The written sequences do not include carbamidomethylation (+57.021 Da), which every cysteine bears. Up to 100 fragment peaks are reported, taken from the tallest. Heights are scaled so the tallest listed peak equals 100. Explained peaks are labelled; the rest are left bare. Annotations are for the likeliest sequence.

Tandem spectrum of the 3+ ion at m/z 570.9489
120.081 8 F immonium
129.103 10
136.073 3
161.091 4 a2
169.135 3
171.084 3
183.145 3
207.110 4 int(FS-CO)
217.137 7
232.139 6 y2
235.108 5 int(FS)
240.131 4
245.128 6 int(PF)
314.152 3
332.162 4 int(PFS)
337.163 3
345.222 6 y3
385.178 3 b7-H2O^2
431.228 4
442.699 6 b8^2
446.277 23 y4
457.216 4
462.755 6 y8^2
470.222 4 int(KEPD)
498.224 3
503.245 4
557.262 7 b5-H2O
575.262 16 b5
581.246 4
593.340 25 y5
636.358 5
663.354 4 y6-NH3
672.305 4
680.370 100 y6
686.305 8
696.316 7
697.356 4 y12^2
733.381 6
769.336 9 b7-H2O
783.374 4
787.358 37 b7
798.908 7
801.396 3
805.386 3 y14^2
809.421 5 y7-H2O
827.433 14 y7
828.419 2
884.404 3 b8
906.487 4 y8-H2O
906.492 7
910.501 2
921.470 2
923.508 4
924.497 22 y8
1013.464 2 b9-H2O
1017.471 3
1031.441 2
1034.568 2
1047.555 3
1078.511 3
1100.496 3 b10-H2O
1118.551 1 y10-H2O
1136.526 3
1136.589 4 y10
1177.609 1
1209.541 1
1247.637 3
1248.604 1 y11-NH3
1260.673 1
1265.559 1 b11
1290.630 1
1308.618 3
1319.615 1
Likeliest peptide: TSEKEPDPFSFTIGR
Posterior probability: 0.99
Lower-ranked matches: none in contention
Mods: none
Mass error: -0.7 ppm
Cleavages seen: 10 of 14
Measured neutral mass: 1709.825 Da
Stretches of unproven order: S2-E3, K4-E5, P6-D7, G14-R15

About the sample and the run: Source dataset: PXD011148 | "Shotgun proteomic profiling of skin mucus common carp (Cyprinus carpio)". This sample is of Cyprinus carpio origin. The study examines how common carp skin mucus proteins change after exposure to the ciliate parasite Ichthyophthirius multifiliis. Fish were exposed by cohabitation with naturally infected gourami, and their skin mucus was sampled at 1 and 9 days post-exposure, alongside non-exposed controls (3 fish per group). The sample: material: skin mucus; treatment: Ichthyophthirius multifiliis exposure by cohabitation; time: 9 days post-exposure; group: exposed 9 days. Digested with trypsin. Recorded on TripleTOF 5600.